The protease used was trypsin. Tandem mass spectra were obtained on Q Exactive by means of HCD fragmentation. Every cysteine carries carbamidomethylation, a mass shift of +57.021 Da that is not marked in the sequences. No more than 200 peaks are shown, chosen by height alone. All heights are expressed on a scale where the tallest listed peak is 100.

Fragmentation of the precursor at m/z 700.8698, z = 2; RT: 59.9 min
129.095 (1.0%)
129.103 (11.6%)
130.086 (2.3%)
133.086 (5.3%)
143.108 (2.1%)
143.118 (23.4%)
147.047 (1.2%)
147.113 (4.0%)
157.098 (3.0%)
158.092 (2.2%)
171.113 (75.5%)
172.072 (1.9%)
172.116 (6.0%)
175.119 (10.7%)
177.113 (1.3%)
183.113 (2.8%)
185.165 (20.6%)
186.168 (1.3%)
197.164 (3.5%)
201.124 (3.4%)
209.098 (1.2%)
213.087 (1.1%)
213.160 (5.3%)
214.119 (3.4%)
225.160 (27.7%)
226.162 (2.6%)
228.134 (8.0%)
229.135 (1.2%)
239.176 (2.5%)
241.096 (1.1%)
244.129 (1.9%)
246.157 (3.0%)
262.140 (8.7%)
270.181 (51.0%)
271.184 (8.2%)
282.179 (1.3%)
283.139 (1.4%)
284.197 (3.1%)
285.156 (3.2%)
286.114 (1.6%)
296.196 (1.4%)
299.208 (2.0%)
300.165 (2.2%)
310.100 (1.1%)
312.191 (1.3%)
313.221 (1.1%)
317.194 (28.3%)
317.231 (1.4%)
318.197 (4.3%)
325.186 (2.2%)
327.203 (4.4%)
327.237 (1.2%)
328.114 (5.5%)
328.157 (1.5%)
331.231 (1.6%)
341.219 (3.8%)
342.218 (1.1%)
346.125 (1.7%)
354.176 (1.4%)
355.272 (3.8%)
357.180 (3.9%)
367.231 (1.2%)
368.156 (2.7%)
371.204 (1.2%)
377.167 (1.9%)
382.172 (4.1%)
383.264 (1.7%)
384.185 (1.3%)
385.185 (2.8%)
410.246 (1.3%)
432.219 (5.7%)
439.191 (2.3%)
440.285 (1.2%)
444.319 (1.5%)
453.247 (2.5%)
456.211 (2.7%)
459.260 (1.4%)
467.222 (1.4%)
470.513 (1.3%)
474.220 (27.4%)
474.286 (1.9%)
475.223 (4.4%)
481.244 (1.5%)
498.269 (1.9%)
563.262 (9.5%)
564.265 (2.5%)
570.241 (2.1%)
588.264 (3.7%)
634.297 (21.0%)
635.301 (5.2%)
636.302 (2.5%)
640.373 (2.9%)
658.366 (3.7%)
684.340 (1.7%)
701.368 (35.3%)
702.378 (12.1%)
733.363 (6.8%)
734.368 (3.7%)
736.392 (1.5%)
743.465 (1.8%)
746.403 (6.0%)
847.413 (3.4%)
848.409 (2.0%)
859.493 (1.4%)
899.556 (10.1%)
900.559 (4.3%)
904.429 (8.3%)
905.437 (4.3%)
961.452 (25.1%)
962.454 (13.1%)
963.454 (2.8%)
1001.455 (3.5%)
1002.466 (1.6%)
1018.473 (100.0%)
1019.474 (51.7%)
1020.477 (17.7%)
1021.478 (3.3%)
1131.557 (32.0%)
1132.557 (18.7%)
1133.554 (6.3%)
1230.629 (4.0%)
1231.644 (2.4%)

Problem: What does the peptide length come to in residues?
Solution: The peptide has 15 residues.

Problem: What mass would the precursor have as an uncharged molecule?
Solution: Evaluating 2 × (m/z − 1.00728) gives 1399.725 Da.

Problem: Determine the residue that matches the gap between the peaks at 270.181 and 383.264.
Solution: gap=113.083; residue=leucine or isoleucine (L/I); residue mass=113.084

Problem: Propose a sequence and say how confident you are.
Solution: VAVIGGGNVAMDAAR (0.99)

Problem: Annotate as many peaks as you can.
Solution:
143.118 → a2
158.092 → y1-NH3
171.113 → b2
172.072 → internal GN
172.116 → b2 13C
175.119 → y1
185.165 → internal VI-CO
186.168 → internal VI-CO 13C
213.160 → internal VI
214.119 → internal NV
228.134 → internal IGG
229.135 → internal IGG 13C
246.157 → y2
270.181 → b3
271.184 → b3 13C
284.197 → internal AVI
285.156 → internal NVA
286.114 → internal GGGN
300.165 → y3-NH3
317.194 → y3
318.197 → y3 13C
327.203 → internal VIGG
341.219 → internal AVIG
355.272 → a4
383.264 → b4
432.219 → y4
440.285 → b5
563.262 → y5
564.265 → y5 13C
634.297 → y6
635.301 → y6 13C
636.302 → y6 13C2
733.363 → y7
734.368 → y7 13C
847.413 → y8
848.409 → y8 13C
904.429 → y9
905.437 → y9 13C
961.452 → y10
962.454 → y10 13C
963.454 → y10 13C2
1001.455 → y11-NH3
1002.466 → y11-NH3 13C
1018.473 → y11
1019.474 → y11 13C
1020.477 → y11 13C2
1021.478 → y11 13C3
1131.557 → y12
1132.557 → y12 13C
1133.554 → y12 13C2
1230.629 → y13

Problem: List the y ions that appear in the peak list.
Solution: y1, y2, y3, y4, y5, y6, y7, y8, y9, y10, y11, y12 and y13.

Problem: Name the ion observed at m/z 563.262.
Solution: m/z 563.262 is due to y5, that is, the last 5 residues (MDAAR), charge 1+.